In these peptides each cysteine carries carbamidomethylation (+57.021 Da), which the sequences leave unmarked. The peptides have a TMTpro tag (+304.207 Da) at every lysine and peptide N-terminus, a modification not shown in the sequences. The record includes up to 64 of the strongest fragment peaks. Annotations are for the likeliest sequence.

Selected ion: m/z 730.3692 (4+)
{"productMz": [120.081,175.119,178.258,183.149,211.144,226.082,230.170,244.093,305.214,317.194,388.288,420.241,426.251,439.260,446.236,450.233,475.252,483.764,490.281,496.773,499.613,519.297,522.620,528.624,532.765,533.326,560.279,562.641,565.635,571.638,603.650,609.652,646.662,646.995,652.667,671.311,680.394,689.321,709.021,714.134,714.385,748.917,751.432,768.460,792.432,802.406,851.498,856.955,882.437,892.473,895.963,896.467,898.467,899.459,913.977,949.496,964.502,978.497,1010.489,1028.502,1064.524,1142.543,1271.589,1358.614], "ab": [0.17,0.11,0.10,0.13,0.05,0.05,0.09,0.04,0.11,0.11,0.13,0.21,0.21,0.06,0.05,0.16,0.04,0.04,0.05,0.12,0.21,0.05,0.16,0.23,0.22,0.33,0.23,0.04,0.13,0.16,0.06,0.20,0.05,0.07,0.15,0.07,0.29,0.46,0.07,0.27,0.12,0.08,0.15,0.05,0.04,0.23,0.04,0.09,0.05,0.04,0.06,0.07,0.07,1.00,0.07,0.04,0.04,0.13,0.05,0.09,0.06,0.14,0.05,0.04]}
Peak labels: 175.12 [y1], 317.19 [y3], 446.24 [y4], 560.28 [y5], 689.32 [y6], 802.41 [y7], 899.46 [y8], 450.23 [y8^2], 1028.50 [y9], 1142.54 [y10], 1271.59 [y11], 1358.61 [y12], 895.96 [y13^2], 420.24 [b1], 533.33 [b2], 680.39 [b3], 751.43 [b4], 898.47 [b5], 1010.49 [b12^2], 671.31 [y6-18], 882.44 [y8-17], 949.50 [b6-64], 1064.52 [b7-64], 183.15 [internal PI-28], 211.14 [internal PI], 226.08 [internal EN-18], 244.09 [internal EN], 120.08 [imm(F)], 305.21 [intact tag], 896.47 [y13^2 iso1]
Suggested sequence: DIFAM[+15.9949]DDKSENEPIENEAAR
Reliability: 90%
Modifications: oxidation on M5
Formula: C111[13C]14H198N28[15N]4O45S
Monoisotopic mass: 2917.4261 Da
Mass error: +7.4 ppm
Backbone bonds with an ion: 17 of 19
Source protein: Succinate--CoA ligase [GDP-forming] subunit beta, mitochondrial (Suclg2, Q9Z2I8)
Residues: 273-292
Measured neutral mass: 2917.448 Da
Order not fixed by the main ion series: none

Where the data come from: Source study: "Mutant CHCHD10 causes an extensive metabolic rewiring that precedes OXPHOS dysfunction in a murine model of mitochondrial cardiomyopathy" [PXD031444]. The sample was sourced from Mus musculus. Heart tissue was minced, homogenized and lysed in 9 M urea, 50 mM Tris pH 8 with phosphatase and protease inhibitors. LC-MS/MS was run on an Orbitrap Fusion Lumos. Conditions of this sample: material: heart. The protease here was trypsin. The measurements used Orbitrap Fusion Lumos as the mass spectrometer and HCD for fragmentation.